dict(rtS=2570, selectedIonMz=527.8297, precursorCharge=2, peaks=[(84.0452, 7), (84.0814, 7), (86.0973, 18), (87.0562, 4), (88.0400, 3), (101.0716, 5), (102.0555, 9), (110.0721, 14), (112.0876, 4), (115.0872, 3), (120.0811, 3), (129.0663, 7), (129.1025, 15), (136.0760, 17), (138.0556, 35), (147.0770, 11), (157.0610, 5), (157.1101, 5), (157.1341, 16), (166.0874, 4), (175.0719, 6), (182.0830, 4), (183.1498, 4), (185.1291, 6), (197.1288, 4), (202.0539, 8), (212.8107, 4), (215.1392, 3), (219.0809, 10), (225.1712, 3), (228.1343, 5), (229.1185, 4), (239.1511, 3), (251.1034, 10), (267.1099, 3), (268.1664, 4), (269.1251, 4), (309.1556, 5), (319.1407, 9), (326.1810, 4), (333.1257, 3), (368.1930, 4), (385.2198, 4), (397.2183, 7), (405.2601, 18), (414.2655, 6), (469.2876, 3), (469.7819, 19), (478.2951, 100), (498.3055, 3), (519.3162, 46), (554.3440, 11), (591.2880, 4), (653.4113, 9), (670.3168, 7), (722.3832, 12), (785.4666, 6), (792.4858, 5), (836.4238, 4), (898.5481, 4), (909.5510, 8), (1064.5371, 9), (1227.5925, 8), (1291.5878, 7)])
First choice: RLANVVRQV
Estimated confidence: 99%
Molecular formula: C45H83N17O12 | Error: +3.9 ppm | Matched intensity: 26% | Neutral mass: 1053.645 Da
Ions assigned:
519.3162 parent-NH3++
86.0973 imm(L/I)
405.2601 b7++
554.3440 b5
653.4113 b6
84.0452 imm(Q-NH3)
785.4666 y7
792.4858 b7-NH3
101.0716 imm(Q)
228.1343 y2-H2O
229.1185 y2-NH3
87.0562 imm(N)
112.0876 imm(R-NH3)
898.5481 y8
385.2198 y3-NH3
469.2876 b8++

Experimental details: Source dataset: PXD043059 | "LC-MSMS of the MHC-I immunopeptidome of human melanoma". The material is from Homo sapiens. Experimental condition: extract: MHC class I immunoprecipitated peptides. No protease step here; the peptides were measured undigested. Note that the instrument was orbitrap.